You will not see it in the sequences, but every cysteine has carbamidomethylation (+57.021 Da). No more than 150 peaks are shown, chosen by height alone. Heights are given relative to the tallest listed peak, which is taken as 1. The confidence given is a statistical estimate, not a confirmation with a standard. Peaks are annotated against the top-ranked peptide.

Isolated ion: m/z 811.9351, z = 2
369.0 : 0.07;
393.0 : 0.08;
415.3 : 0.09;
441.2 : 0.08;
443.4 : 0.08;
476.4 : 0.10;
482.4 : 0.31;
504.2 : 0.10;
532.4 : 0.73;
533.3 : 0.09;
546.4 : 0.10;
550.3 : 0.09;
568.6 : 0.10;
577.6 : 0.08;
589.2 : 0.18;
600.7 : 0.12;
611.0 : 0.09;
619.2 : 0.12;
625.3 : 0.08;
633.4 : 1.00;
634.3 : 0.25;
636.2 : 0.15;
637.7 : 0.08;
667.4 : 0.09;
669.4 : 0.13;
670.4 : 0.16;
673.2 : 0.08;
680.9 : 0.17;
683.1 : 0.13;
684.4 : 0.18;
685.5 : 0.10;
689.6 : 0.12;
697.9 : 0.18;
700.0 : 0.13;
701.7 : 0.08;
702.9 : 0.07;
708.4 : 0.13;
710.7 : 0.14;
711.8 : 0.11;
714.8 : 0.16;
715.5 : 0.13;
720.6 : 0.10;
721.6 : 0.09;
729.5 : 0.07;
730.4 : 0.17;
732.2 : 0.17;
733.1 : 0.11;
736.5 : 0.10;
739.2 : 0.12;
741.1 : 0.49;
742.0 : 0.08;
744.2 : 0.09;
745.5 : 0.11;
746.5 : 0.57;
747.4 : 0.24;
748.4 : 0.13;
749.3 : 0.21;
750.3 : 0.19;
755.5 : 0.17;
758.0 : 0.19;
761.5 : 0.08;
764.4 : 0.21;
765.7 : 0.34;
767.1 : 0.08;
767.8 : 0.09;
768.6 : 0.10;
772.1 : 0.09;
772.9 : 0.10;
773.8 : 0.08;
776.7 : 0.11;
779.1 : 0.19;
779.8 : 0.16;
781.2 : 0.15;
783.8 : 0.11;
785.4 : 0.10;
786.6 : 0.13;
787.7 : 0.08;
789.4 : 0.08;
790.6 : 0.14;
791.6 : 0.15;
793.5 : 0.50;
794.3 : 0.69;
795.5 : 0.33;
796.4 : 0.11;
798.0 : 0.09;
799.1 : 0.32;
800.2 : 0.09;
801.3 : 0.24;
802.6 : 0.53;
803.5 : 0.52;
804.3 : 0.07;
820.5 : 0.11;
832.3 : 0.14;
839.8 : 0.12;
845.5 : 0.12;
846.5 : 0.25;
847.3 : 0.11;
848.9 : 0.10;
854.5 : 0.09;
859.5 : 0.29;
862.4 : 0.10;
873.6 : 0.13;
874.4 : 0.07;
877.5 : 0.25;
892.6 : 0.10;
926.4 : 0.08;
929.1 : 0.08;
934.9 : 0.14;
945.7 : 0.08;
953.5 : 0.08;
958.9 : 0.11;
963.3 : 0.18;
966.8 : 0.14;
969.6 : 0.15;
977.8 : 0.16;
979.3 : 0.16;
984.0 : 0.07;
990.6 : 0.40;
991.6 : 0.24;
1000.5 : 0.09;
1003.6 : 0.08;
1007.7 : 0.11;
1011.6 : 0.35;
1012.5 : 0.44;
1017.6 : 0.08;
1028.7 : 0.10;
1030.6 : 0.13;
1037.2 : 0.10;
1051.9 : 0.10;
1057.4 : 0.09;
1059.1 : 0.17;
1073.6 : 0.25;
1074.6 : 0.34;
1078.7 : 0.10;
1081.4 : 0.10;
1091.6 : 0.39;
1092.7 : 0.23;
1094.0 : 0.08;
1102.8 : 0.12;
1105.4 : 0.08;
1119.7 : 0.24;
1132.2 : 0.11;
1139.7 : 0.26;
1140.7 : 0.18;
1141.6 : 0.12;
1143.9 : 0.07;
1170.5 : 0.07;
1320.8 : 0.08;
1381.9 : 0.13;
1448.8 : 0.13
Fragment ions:
mz,ion
532.4,y4
633.4,y5
746.5,y6
859.5,y7
1119.7,y9
504.2,b4
764.4,b6
877.5,b7
1091.6,b9
1448.8,b12
729.5,y6-17
1073.6,b9-18
1074.6,b9-17
1170.5,b10-18
990.6,y8 or b8
533.3,y4 M+1
634.3,y5 M+1
747.4,y6 M+1
1092.7,b9 M+1
Ranking:
  LQDFEMILTPLFR [0.99]
Formula: C76H119N17O20S
Mass error: +1.1 ppm
Share of listed intensity explained: 24%
Backbone bonds with an ion: 6 of 12
Protein match: assimilatory sulfite reductase (ferredoxin) (KP509_16G077400, A0A8T2T4Q0)
Taxon: Ceratopteris richardii
Residues whose order the peaks leave open: L1-F4, E5-M6, P10-F12

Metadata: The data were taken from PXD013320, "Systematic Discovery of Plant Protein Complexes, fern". Taxon: Ceratopteris richardii. Sample conditions: run type: fraction series; material: frond extract; extract: native extract, size exclusion chromatography. The proteins were cleaved with trypsin. Instrument for these spectra: Orbitrap Fusion. Fragments were measured at unit resolution, so match them within 0.5 m/z.